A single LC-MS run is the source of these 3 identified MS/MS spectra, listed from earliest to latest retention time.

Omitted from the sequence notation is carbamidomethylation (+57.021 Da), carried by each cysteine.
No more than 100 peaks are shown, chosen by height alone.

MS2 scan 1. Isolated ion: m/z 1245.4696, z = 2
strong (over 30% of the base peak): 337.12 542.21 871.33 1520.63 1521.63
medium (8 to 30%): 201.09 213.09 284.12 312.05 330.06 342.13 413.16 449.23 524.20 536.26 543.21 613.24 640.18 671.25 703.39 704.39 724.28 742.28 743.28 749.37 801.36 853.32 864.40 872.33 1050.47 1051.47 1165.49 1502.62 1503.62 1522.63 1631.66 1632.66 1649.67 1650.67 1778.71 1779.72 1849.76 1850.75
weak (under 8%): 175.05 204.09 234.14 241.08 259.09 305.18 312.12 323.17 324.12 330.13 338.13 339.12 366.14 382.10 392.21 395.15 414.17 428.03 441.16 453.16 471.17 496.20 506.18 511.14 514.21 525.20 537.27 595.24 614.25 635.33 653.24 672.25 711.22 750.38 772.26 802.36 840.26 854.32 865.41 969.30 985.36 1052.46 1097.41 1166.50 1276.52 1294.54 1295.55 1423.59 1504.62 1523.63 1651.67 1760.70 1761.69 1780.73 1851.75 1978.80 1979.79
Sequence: AET(+79.97)EEAEEPEEDGEDNVSGSASK as its M+1 isotope 0.99
Peak assignments: y2 234.14, y3 305.18, y4 392.21, y5 449.23, y6 536.26, y7 635.33, y8 749.37, y9 864.40, y11 1050.47, y12 1165.49, y13 1294.54, y14 1423.59, y15 1520.63, y16 1649.67, y17 1778.71, y18 1849.76, y19 1978.80, b2 201.09, b3 382.10, b4 511.14, b5 640.18, b6 711.22, b7 840.26, b8 969.30, y13-H2O 1276.52, y15-H2O 1502.62, y15-NH3 1503.62, y16-H2O 1631.66, y17-H2O 1760.70, b3-H3PO4 284.12, b4-H3PO4 413.16, b5-H3PO4 542.21, b6-H3PO4 613.24, b7-H3PO4 742.28, b8-H3PO4 871.33, b10-H3PO4 1097.41, int(EE-H2O) 241.08, int(EE) 259.09, int(EEA-H2O) 312.12, int(EEA) 330.13, int(PEED) 471.17, b4-H3PO4+i 414.17, y6+i 537.27, b5-H3PO4+i 543.21, b6-H3PO4+i 614.25, b7-H3PO4+i 743.28, y8+i 750.38, y9+i 865.41, b8-H3PO4+i 872.33, y11+i 1051.47, y11+2i 1052.46, y12+i 1166.50, y13+i 1295.55, y15-NH3+i 1504.62, y15+i 1521.63, y15+2i 1522.63, y15+3i 1523.63, y16-H2O+i 1632.66, y16+i 1650.67, y16+2i 1651.67, y17-H2O+i 1761.69, y17+i 1779.72, y17+2i 1780.73, y18+i 1850.75, y18+2i 1851.75, y19+i 1979.79

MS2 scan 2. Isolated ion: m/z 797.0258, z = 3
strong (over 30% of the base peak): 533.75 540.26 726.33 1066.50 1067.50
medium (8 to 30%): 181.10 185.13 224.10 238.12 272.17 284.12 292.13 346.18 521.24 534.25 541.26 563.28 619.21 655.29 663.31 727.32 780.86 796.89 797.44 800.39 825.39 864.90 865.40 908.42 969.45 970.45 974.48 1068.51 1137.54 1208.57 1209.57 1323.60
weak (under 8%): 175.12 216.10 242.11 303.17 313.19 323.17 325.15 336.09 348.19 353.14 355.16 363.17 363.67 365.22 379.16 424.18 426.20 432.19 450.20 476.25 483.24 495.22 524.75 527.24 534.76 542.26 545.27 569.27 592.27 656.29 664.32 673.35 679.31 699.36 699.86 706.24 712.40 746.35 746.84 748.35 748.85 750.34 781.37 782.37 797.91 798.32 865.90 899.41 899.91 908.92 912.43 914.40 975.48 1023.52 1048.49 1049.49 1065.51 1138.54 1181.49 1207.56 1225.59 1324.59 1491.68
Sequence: IAYQSPAS(+79.97)PADAAPGSVAN(+0.98)GHGGGR 0.90
Peak assignments: y1 175.12, y4 346.18, y5 483.24, y6 540.26, y7 655.29, y8 726.33, y9 825.39, y10 912.43, y11 969.45, y12 1066.50, y12(2+) 533.75, y13 1137.54, y13(2+) 569.27, y14 1208.57, y15 1323.60, y17 1491.68, y17(2+) 746.35, b2 185.13, b3 348.19, b4 476.25, b5 563.28, b11 1181.49, y12-H2O 1048.49, y12-H2O(2+) 524.75, y18-H3PO4(2+) 780.86, y20-H3PO4(2+) 864.90, y21-H3PO4(2+) 908.42, b5-H2O 545.27, b8-H3PO4 800.39, b13-H3PO4 1225.59, int(QS) 216.10, int(PGS-H2O) 224.10, int(PGS) 242.11, int(PAD) 284.12, int(YQ) 292.13, int(PAS(+79.97)) 336.09, int(PADA) 355.16, int(AYQ) 363.17, int(YQS) 379.16, int(PADAA) 426.20, int(AYQS) 450.20, int(PGSVAN(+0.98)) 527.24, int(PAS(+79.97)PAD) 619.21, y12(2+)+i 534.25, y12(2+)+2i 534.76, y6+i 541.26, y6+2i 542.26, y7+i 656.29, y8+i 727.32, y17(2+)+i 746.84, y20-H3PO4(2+)+i 865.40, y20-H3PO4(2+)+2i 865.90, y21-H3PO4(2+)+i 908.92, y11+i 970.45, y12-H2O+i 1049.49, y12+i 1067.50, y12+2i 1068.51, y13+i 1138.54, y14+i 1209.57, y15+i 1324.59

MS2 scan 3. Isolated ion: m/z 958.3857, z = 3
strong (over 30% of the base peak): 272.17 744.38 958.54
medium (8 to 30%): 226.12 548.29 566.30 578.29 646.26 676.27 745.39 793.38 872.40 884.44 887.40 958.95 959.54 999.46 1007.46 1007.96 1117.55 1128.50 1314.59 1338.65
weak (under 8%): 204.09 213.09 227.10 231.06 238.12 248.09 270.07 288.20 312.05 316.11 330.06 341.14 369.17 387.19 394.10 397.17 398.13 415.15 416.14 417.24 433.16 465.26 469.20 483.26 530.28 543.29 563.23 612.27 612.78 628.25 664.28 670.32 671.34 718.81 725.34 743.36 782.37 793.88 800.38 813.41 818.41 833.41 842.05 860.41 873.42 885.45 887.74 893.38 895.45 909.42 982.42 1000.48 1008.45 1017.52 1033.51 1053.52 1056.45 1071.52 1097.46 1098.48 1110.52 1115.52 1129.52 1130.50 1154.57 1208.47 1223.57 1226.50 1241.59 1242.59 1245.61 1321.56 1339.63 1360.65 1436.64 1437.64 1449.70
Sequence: ERS(+79.97)KT(+79.97)PPSNLS(+79.97)PIEDAS(+79.97)PTEELR 0.90
Peak assignments: y2 288.20, y3 417.24, y6 744.38, y8 982.42, y9 1097.46, y10 1226.50, y12 1436.64, y12(2+) 718.81, y18(2+) 1056.45, y7-H3PO4 813.41, y7-H2O 893.38, y8-H3PO4 884.44, y9-H3PO4 999.46, y10-H3PO4 1128.50, y10-H2O 1208.47, y11-H3PO4 1241.59, y11-H2O 1321.56, y12-H3PO4 1338.65, y18-H3PO4(2+) 1007.46, b4-H3PO4 483.26, b4-H2O 563.23, b5-H3PO4 664.28, int(EDA) 316.11, int(PPSNLS(+79.97)) 676.27, y6+i 745.39, y8-H3PO4+i 885.45, y18-H3PO4(2+)+i 1007.96, y18-H3PO4(2+)+2i 1008.45, y11-H3PO4+i 1242.59, y12+i 1437.64

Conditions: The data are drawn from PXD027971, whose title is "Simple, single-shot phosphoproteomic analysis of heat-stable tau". Organisms in this study: Macaca mulatta and Rattus norvegicus. Digest: trypsin. The instrument was Q Exactive.